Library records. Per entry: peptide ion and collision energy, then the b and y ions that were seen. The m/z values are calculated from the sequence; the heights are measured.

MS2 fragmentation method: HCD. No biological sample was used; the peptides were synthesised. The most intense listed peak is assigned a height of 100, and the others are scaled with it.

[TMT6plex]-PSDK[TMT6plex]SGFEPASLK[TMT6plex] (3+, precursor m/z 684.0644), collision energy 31
372.744 ... 14 [y5^2+]
376.276 ... 32 [y1]
414.255 ... 4 [b2]
443.774 ... 8 [b4^2+]
487.290 ... 8 [b5^2+]
489.360 ... 11 [y2]
515.800 ... 11 [b6^2+]
529.282 ... 41 [b3]
576.392 ... 23 [y3]
589.335 ... 24 [b7^2+]
647.429 ... 14 [y4]
653.856 ... 100 [b8^2+]
702.382 ... 11 [b9^2+]
737.901 ... 15 [b10^2+]
744.482 ... 73 [y5]
761.456 ... 30 [y10^2+]
781.417 ... 8 [b11^2+]
837.959 ... 4 [b12^2+]
873.524 ... 7 [y6]
1306.704 ... 5 [b8]

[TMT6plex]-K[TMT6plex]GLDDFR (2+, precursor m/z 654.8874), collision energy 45
175.119 ... 31 [y1]
322.187 ... 100 [y2]
436.784 ... 5 [b4^2+]
437.214 ... 10 [y3]
494.297 ... 8 [b5^2+]
587.428 ... 6 [b1]
644.450 ... 4 [b2]
722.347 ... 2 [y6]
757.534 ... 1 [b3]
872.561 ... 8 [b4]
987.588 ... 8 [b5]

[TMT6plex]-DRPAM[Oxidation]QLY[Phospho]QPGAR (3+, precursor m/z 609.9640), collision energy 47
175.119 ... 91 [y1]
200.619 ... 5 [y4^2+]
246.156 ... 19 [y2]
251.153 ... 21 [b2^2+]
299.679 ... 3 [b3^2+]
303.178 ... 18 [y3]
335.198 ... 15 [b4^2+]
345.197 ... 32 [b1]
400.230 ... 100 [y4]
472.745 ... 15 [b6^2+]
501.298 ... 15 [b2]
528.289 ... 18 [y5]
529.287 ... 20 [b7^2+]
598.351 ... 7 [b3]
650.802 ... 6 [b8^2+]
771.319 ... 27 [y6]
884.403 ... 15 [y7]

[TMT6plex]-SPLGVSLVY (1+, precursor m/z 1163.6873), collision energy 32
281.150 ... 2 [y2]
317.202 ... 58 [b1]
414.255 ... 3 [b2]
527.339 ... 41 [b3]
584.361 ... 85 [b4]
683.429 ... 92 [b5]
770.461 ... 100 [b6]
847.492 ... 19 [y8]
883.545 ... 90 [b7]
982.613 ... 76 [b8]

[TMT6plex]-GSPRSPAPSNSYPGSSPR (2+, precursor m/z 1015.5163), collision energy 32
175.119 ... 38 [y1]
272.172 ... 38 [y2]
359.204 ... 10 [y3]
374.224 ... 24 [b2]
600.310 ... 56 [y6]
627.378 ... 66 [b4]
714.410 ... 51 [b5]
715.865 ... 30 [b12^2+]
763.373 ... 27 [y7]
828.908 ... 78 [y16^2+]
836.418 ... 24 [b15^2+]
850.405 ... 22 [y8]
872.424 ... 26 [y17^2+]
879.934 ... 42 [b16^2+]
882.500 ... 26 [b7]
928.460 ... 25 [b17^2+]
1148.533 ... 32 [y11]
1316.623 ... 100 [y13]
1403.655 ... 79 [y14]
1430.723 ... 53 [b12]
1758.861 ... 20 [b16]

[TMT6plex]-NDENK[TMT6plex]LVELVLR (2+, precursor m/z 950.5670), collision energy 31
175.119 ... 70 [y1]
344.213 ... 17 [b1]
387.271 ... 10 [y3]
459.240 ... 48 [b2]
500.355 ... 49 [y4]
588.283 ... 15 [b3]
629.398 ... 10 [y5]
636.372 ... 9 [b7^2+]
656.929 ... 28 [y9^2+]
700.893 ... 25 [b8^2+]
702.326 ... 8 [b4]
721.451 ... 100 [y10^2+]
728.466 ... 14 [y6]
757.435 ... 36 [b9^2+]
778.964 ... 12 [y11^2+]
806.969 ... 67 [b10^2+]
841.551 ... 13 [y7]
863.511 ... 38 [b11^2+]
1059.583 ... 11 [b5]
1172.668 ... 12 [b6]
1271.736 ... 13 [b7]
1400.779 ... 29 [b8]
1441.894 ... 18 [y10]
1556.921 ... 8 [y11]
1612.931 ... 12 [b10]
1726.015 ... 18 [b11]

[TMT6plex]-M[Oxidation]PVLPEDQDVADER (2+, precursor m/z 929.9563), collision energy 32
175.119 ... 20 [y1]
304.162 ... 100 [y2]
377.206 ... 54 [b1]
419.188 ... 3 [y3]
474.258 ... 1 [b2]
490.226 ... 4 [y4]
573.327 ... 13 [b3]
587.255 ... 4 [y10^2+]
589.294 ... 40 [y5]
643.797 ... 2 [y11^2+]
686.411 ... 23 [b4]
704.321 ... 3 [y6]
741.857 ... 4 [y13^2+]
832.380 ... 34 [y7]
912.506 ... 4 [b6]
947.406 ... 8 [y8]
1027.533 ... 6 [b7]
1076.449 ... 2 [y9]
1173.502 ... 50 [y10]
1270.619 ... 5 [b9]
1286.586 ... 12 [y11]
1369.687 ... 1 [b10]
1385.654 ... 3 [y12]
1482.707 ... 53 [y13]
1555.751 ... 5 [b12]
1684.794 ... 1 [b13]